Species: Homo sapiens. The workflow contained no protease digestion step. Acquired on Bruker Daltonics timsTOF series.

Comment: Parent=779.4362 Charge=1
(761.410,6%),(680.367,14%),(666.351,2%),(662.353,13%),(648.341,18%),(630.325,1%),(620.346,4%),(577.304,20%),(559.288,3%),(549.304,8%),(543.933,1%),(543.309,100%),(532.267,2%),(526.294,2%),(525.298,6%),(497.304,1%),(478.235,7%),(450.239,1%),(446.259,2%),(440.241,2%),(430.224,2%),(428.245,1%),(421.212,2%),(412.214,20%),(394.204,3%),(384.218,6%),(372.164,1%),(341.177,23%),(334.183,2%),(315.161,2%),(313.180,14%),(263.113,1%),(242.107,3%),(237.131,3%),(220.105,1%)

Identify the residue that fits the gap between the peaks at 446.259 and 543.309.
The gap is 97.050, which matches proline (P), residue mass 97.053.

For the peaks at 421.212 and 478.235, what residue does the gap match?
Between the peaks lies a gap of 57.023, matching glycine (G), for which the residue mass is 57.021.

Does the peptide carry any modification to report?
The answer is no.

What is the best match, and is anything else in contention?
VHPSGVAL
Posterior probability: 99%

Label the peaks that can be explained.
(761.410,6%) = parent-H2O,(680.367,14%) = y(7),(666.351,2%) = n/a,(662.353,13%) = y(7)-H2O,(648.341,18%) = b(7),(630.325,1%) = b(7)-H2O,(620.346,4%) = a(7),(577.304,20%) = b(6),(559.288,3%) = b(6)-H2O,(549.304,8%) = a(6),(543.933,1%) = n/a,(543.309,100%) = y(6),(532.267,2%) = n/a,(526.294,2%) = y(6)-H2O M+1,(525.298,6%) = y(6)-H2O,(497.304,1%) = n/a,(478.235,7%) = b(5),(450.239,1%) = a(5),(446.259,2%) = y(5),(440.241,2%) = n/a,(430.224,2%) = n/a,(428.245,1%) = y(5)-H2O,(421.212,2%) = b(4),(412.214,20%) = int PSGVA,(394.204,3%) = n/a,(384.218,6%) = n/a,(372.164,1%) = n/a,(341.177,23%) = int PSGV,(334.183,2%) = b(3),(315.161,2%) = int SGVA,(313.180,14%) = n/a,(263.113,1%) = n/a,(242.107,3%) = int PSG,(237.131,3%) = b(2),(220.105,1%) = n/a

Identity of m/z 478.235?
Ion: b(5). m/z: 478.235. Corresponds to the first 5 residues (VHPSG), charge 1+.

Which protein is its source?
Ubiquitin-like protein ISG15 (ISG15, P05161), residues 47 to 54.